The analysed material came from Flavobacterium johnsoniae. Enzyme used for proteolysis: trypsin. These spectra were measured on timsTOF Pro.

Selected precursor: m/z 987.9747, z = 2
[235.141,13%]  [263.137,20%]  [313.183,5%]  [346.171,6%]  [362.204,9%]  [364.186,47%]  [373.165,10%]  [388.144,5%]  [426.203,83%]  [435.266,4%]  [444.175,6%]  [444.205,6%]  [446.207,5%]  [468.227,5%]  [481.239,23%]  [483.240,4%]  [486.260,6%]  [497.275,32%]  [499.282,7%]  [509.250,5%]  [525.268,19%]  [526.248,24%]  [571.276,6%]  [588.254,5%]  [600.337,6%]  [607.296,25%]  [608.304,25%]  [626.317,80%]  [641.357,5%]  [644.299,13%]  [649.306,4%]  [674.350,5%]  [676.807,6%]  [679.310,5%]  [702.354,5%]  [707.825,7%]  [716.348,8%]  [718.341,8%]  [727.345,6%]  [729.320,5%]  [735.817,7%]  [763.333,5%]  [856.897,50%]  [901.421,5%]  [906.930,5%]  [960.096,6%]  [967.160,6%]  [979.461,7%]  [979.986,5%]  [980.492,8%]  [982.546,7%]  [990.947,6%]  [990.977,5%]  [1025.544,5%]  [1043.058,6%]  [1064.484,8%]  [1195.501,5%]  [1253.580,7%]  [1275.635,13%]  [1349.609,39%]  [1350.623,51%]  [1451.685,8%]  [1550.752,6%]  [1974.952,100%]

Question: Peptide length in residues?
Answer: A total of 16 residues.

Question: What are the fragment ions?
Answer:
481.239,y4
644.299,y5 +Y
901.421,y7 +WA
1064.484,y8 +Y
1349.609,y11 +PST
856.897,y14(2+) +YVT
263.137,b2 +YV
426.203,b3 +Y
525.268,b4 +V
626.317,b5 +T
608.304,b5-H2O
235.141,a2
497.275,a4
979.461,prec-NH3(2+)
362.204,internal VYV
364.186,internal YVT
1350.623,y11 13C

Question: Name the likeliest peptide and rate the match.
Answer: YVYVTPSTYWAYGNYK
Conf.: strong
Alternatives: n/a

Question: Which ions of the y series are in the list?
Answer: y4, y5, y7, y8, y11 and y14.